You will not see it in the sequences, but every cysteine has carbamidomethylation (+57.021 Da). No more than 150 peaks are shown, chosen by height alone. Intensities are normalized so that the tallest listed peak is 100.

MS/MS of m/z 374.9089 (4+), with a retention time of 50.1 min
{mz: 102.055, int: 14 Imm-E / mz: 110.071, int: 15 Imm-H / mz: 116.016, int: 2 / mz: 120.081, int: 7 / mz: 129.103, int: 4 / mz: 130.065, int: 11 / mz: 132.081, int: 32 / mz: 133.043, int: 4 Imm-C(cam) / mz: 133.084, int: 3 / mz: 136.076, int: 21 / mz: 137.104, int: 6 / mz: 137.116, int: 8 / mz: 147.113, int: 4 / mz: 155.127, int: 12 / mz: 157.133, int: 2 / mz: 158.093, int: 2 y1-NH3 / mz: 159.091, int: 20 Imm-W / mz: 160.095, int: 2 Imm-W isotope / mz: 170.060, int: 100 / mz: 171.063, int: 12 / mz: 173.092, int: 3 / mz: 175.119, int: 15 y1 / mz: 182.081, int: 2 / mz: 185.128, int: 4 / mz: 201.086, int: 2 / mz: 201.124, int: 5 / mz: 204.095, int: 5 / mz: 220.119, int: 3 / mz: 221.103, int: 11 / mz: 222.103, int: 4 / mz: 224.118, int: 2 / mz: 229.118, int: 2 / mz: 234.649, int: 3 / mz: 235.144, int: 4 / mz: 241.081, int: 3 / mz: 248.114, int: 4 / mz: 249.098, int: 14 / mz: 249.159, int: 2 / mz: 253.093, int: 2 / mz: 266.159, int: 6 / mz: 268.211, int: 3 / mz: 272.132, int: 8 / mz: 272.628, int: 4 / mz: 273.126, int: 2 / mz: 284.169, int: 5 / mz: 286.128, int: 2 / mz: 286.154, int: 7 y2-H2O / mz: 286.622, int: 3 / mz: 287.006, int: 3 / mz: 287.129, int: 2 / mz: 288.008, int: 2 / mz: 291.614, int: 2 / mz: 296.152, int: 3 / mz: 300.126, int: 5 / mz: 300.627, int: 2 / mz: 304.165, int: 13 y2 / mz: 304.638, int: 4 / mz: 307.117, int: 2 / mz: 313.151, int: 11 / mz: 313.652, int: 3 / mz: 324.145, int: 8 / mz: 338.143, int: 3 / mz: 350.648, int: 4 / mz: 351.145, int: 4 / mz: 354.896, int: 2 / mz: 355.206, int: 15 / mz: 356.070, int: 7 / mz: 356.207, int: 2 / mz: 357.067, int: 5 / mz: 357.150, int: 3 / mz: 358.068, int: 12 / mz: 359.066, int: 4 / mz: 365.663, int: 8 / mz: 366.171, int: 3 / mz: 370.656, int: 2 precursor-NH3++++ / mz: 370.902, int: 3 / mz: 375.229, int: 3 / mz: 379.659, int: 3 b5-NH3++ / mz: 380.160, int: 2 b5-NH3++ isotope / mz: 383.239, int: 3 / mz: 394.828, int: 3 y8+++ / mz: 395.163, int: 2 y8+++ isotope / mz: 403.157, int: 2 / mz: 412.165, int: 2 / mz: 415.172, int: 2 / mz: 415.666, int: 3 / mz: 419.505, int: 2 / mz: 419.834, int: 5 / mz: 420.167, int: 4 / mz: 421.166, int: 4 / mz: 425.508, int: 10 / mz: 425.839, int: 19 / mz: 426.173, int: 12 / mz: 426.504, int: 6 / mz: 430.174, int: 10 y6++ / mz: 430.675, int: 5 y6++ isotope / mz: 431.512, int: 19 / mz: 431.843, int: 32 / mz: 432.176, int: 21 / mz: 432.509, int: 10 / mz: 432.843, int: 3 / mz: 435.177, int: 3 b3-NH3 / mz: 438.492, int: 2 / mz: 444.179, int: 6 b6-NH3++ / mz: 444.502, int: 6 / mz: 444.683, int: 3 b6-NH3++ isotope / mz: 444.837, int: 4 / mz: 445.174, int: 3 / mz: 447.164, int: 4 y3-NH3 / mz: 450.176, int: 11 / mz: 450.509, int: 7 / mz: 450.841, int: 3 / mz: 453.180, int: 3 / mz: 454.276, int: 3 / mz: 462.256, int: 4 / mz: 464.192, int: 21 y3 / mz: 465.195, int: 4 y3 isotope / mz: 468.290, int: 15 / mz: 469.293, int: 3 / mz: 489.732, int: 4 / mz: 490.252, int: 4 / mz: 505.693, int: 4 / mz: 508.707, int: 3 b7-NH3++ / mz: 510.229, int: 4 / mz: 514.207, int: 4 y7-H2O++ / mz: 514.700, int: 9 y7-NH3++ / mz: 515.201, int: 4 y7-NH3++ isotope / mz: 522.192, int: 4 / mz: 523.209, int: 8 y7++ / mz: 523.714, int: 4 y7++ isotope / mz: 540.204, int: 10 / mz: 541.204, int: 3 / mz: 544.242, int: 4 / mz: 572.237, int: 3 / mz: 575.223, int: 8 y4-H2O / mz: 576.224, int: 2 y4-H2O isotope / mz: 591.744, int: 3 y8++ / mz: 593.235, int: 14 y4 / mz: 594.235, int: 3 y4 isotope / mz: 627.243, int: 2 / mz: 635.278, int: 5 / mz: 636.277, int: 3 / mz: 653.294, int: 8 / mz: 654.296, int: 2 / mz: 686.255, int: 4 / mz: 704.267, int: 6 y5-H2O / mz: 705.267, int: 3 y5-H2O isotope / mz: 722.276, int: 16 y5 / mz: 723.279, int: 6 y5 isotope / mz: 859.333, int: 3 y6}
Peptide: WQHWHEECER
Probability: 0.99
Close rivals: none
Modifications: only the fixed ones | Formula: C65H85N21O19S | Monoisotopic mass: 1495.6051 Da | Share of listed intensity explained: 26% | Bond coverage: 8 of 9 | Protein match: Nuclear pore complex protein Nup85 (NUP85, Q9BW27) | Order taken from the database: W1-Q2

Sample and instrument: Biological source: Homo sapiens. Recorded for this sample: material: prostate tissue, FFPE radical prostatectomy; extract: whole cell protein extract, FASP digest; method: super-SILAC spike-in, SAX fractionation, Q Exactive. Proteins were digested with trypsin. Spectra were acquired by HCD fragmentation.